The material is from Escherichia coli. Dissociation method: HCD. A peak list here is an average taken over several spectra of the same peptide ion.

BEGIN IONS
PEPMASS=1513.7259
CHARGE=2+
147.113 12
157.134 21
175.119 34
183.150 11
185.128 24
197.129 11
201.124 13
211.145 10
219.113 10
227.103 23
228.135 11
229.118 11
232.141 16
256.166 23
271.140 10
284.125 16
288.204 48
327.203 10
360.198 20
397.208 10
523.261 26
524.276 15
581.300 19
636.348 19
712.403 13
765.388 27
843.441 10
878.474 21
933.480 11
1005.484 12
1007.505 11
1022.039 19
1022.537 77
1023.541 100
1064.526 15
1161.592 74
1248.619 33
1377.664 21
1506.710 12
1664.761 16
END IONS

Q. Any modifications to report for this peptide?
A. Reportable modification: yes; oxidation on M9 and oxidation on M13.

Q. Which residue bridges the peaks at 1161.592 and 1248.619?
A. Measured gap 87.027 versus residue mass 87.032: a match to serine (S).

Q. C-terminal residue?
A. Arginine (R).

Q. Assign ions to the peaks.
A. 157.134 [a2] | 175.119 [y1] | 185.128 [b2] | 232.141 [y2] | 256.166 [b3] | 271.140 [int AAGA] | 284.125 [int PGE] | 360.198 [y3] | 397.208 [int PGEI] | 523.261 [y4] | 524.276 [b7-H2O] | 636.348 [y5] | 765.388 [y6] | 878.474 [y7] | 1007.505 [y8] | 1064.526 [y9] | 1161.592 [y10] | 1248.619 [y11] | 1377.664 [y12] | 1506.710 [y13] | 1664.761 [y15]

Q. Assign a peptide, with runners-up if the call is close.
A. {"IAAGASAVM(+15.99)VGSM(+15.99)LAGTEESPGEIELYQGR": "near certain"}

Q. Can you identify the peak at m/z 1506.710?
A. Peak m/z 1506.710 -> y13: the last 13 residues (EESPGEIELYQGR), charge 1+.

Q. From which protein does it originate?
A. Inosine-5'-monophosphate dehydrogenase (guaB, P0ADG7), residues 351 to 380.

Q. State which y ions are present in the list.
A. y1, y2, y3, y4, y5, y6, y7, y8, y9, y10, y11, y12, y13 and y15.

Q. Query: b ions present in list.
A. b2 and b3.